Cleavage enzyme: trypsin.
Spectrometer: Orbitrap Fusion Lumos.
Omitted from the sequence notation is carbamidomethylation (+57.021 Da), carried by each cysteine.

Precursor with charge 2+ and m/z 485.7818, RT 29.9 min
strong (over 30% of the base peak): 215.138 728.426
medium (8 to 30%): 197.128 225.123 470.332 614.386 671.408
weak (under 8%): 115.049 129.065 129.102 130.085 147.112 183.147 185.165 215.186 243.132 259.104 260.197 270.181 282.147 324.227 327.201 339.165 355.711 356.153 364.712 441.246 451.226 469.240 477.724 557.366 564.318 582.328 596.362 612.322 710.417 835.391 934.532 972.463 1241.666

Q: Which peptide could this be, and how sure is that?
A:
1. EIGGGSPILK	near certain

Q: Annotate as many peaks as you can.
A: int GG at 115.05 | y1-H2O at 129.10 | y1-NH3 at 130.09 | y1 at 147.11 | a2 at 215.14 | b2-H2O at 225.12 | b2 at 243.13 | int GGGS at 259.10 | y2 at 260.20 | y5-H2O++ at 270.18 | b3-H2O at 282.15 | int PIL at 324.23 | y7-H2O++ at 327.20 | b4-H2O at 339.17 | y8-H2O++ at 355.71 | y8++ at 364.71 | y4 at 470.33 | y5 at 557.37 | y6 at 614.39 | y7 at 671.41 | y8-H2O at 710.42 | y8 at 728.43